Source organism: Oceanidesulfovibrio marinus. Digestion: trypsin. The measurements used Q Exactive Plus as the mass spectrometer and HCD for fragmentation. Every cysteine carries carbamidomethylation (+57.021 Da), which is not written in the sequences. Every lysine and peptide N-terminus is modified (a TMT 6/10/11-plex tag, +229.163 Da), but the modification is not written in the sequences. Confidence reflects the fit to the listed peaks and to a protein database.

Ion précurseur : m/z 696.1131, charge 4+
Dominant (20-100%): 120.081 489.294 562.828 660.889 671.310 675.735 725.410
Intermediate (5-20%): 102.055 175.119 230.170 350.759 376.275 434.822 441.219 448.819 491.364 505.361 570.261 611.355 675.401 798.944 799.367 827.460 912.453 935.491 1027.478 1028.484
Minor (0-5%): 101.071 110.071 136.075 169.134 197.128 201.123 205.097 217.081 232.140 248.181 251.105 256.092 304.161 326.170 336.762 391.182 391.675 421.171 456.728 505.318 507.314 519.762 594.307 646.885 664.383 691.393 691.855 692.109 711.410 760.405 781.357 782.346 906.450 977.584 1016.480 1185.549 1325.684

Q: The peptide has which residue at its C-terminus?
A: Arginine, R.

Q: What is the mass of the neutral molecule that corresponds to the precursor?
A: Multiplying (m/z − 1.00728) by 4 gives a neutral mass of 2780.423 Da.

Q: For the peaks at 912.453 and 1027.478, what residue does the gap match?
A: The match is aspartate (D): gap 115.025, residue mass 115.027.

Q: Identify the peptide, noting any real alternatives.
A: QKFDFPVEFGTDLQTEHER [99%]

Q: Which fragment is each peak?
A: imm Q = 101.071, imm E = 102.055, imm H = 110.071, imm F = 120.081, internal-PV-CO = 169.134, y1 = 175.119, internal-PV = 197.128, internal-FG = 205.097, internal-TD = 217.081, intact tag = 230.170, y2 = 304.161, internal-PVE = 326.170, y6-H2O^2+ = 391.182, y6-NH3^2+ = 391.675, internal-FGTD = 421.171, y3 = 441.219, y7^2+ = 456.728, b4^2+ = 489.294, b5^2+ = 562.828, y4 = 570.261, b6^2+ = 611.355, b7^2+ = 660.889, y5 = 671.310, precursor-NH3^4+ = 691.855, precursor-NH3^4+ isotope = 692.109, b8^2+ = 725.410, y6-H2O = 781.357, y6-NH3 = 782.346, b9^2+ = 798.944, y6 = 799.367, b10^2+ = 827.460, y7 = 912.453, b12^2+ = 935.491, b4 = 977.584, y8 = 1027.478, y8 isotope = 1028.484, y10 = 1185.549

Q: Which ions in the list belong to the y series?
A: y1, y2, y3, y4, y5, y6, y7, y8 and y10.

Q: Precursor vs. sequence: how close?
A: Taking 696.1117 as the calculated m/z, the error equals +2.1 ppm.